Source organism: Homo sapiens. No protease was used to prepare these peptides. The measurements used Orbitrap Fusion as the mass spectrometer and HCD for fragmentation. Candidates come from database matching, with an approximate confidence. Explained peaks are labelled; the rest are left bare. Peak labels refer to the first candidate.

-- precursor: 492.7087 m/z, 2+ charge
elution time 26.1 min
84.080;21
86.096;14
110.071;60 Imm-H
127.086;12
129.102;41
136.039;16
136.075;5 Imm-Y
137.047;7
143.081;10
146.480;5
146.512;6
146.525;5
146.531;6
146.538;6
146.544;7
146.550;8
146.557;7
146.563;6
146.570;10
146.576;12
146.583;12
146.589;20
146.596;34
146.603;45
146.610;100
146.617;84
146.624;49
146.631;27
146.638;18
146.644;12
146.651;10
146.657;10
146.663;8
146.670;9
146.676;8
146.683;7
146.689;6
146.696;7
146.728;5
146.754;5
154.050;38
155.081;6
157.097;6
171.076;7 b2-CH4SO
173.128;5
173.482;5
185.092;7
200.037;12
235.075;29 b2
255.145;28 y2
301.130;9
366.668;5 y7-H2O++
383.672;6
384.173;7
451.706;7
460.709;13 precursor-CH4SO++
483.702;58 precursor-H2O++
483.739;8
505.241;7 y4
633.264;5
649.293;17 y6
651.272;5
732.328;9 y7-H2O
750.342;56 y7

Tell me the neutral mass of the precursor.
First m/z − 1.00728, then × 2: 983.403 Da.

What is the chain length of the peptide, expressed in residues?
Peptide length = 9 residues.

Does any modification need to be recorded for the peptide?
Yes. Modification list: oxidation on M2.

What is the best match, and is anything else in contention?
1. SM(+15.99)TGSSYHV: 99%

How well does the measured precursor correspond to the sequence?
The m/z should be 492.7082 in theory, so the error is +1.0 ppm.

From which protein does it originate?
Exophilin-5 (EXPH5, Q8NEV8), residues 584 to 592.

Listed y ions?
y2, y4, y6 and y7.

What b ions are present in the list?
b2.